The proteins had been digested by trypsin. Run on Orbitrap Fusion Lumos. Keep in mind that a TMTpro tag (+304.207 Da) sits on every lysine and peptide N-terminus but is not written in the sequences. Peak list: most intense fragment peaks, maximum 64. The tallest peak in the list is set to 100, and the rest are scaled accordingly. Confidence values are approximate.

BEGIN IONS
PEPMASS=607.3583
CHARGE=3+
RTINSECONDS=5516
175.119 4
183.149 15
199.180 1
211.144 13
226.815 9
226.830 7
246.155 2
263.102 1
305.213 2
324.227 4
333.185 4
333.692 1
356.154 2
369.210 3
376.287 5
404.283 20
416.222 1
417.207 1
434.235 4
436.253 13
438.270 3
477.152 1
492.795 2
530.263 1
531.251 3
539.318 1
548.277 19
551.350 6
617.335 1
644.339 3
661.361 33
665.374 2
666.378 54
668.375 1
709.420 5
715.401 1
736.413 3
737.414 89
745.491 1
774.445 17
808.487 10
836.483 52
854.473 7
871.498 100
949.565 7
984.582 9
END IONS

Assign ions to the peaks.
y1 +R = 175.119, y2 +A = 246.155, y3 +S = 333.185, y4 +T = 434.235, y5 +N = 548.277, y6 +L = 661.361, y7 +L = 774.445, y8 +P = 871.498, y8++ = 436.253, y9 +L = 984.582, y9++ = 492.795, b1 +V = 404.283, b2 +F = 551.350, b3 +D = 666.378, b4 +A = 737.414, b5 +V = 836.483, b6 +L = 949.565, y4-H2O = 416.222, y4-NH3 = 417.207, y5-H2O = 530.263, y5-NH3 = 531.251, y6-NH3 = 644.339, y8-NH3 = 854.473, a1 = 376.287, a4 = 709.420, a5 = 808.487, internal LP-CO = 183.149, internal LP = 211.144, internal FD = 263.102, internal LPL = 324.227, internal PLLN = 438.270, internal PLLNT = 539.318, cleaved tag = 305.213

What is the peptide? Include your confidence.
VFDAVLPLLNTSAR
Estimated probability: 99%
Runners-up: none close